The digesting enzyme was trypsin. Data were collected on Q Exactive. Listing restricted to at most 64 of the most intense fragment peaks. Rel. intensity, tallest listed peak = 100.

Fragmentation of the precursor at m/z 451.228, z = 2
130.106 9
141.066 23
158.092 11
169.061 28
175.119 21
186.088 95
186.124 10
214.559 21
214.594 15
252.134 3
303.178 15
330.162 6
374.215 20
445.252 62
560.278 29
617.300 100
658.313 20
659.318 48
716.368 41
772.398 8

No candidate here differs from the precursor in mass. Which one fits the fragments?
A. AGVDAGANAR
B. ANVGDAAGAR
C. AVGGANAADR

Final answer: B, ANVGDAAGAR. b and y ions that find a matching peak: 1 for A, 8 for B and 2 for C.

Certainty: 0.99
Ions assigned: 158.092 a2 | 169.061 b2-NH3 | 175.119 y1 | 186.088 b2 | 303.178 y3 | 374.215 y4 | 445.252 y5 | 560.278 y6 | 617.300 y7 | 716.368 y8